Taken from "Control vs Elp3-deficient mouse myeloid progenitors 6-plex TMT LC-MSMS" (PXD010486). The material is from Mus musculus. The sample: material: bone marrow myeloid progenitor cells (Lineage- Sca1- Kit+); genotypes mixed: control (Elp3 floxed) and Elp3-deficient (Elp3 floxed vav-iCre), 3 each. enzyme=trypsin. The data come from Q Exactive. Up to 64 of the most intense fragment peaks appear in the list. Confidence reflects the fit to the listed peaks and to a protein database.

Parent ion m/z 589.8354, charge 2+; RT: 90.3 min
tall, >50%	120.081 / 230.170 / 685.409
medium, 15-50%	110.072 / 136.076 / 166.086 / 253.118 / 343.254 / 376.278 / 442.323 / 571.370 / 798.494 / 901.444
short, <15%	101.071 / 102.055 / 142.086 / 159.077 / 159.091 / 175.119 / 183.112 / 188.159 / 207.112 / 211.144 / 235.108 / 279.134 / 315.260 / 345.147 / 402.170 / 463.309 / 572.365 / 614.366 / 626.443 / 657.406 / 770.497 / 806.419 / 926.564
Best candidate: (+229.16)-IVENLQSF
Confidence in the match: 99%
Mods: a TMT 6/10/11-plex tag on the N-terminus; Molecular formula: C51[13C]4H88N11[15N]O16; Calculated monoisotopic mass: 1177.6546 Da; Error: +1.4 ppm; Intensity explained: 67%; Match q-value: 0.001; Protein match: Sarcoplasmic/endoplasmic reticulum calcium ATPase 3 (Atp2a3, Q64518); Residues: 687-694; Protein's organism: Mus musculus; Order not shown by the fragments: none
Fragment matches: 166.086 (y1) | 253.118 (y2) | 343.254 (b1) | 442.323 (b2) | 571.370 (b3) | 685.409 (b4) | 798.494 (b5) | 235.108 (y2-H2O) | 315.260 (a1) | 770.497 (a5) | 101.071 (immonium Q) | 102.055 (immonium E) | 120.081 (immonium F) | 230.170 (intact tag)